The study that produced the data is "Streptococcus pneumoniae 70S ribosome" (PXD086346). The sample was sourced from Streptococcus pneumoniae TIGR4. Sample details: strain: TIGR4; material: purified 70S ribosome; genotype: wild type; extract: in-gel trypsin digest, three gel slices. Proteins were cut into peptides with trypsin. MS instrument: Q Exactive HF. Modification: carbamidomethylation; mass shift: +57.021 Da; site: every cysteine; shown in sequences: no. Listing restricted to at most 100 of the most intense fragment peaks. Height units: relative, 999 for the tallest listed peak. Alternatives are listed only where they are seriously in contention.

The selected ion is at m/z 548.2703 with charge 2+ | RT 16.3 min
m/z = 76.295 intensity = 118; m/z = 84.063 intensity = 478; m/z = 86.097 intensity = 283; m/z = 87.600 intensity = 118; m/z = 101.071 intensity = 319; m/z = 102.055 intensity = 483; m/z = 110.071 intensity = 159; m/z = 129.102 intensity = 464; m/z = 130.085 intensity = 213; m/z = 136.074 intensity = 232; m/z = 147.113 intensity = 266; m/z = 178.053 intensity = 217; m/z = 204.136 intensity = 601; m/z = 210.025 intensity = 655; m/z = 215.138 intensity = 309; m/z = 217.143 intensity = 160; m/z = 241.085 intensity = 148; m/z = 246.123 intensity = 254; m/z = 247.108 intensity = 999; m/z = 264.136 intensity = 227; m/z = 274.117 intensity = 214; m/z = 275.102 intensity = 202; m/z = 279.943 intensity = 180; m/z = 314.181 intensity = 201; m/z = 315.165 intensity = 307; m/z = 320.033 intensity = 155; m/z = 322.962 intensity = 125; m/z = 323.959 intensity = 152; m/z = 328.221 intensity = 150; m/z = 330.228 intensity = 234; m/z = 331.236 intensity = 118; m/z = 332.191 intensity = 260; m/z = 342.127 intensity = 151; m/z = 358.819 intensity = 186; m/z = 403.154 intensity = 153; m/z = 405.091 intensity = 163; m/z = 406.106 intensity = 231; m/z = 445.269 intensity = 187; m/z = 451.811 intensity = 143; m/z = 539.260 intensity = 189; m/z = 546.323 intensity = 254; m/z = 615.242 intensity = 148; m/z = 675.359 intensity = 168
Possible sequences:
  QYEETLQGK	near certain
Modified residues: none; Mass error: +1.5 ppm; Intensity explained: 48%; Source protein: Penicillin-binding protein 2B (penA, P0A3M5); Location: 271-279; Order taken from the database: Q1-E3
Peak assignments: 147.113 y1; 204.136 y2; 332.191 y3; 445.269 y4; 546.323 y5; 675.359 y6; 129.102 y1-H2O; 130.085 y1-NH3; 314.181 y3-H2O; 315.165 y3-NH3; 274.117 b2-H2O; 275.102 b2-NH3; 403.154 b3-H2O; 101.071 a1; 264.136 a2; 539.260 precursor-H2O++; 86.097 immonium L/I; 102.055 immonium E; 136.074 immonium Y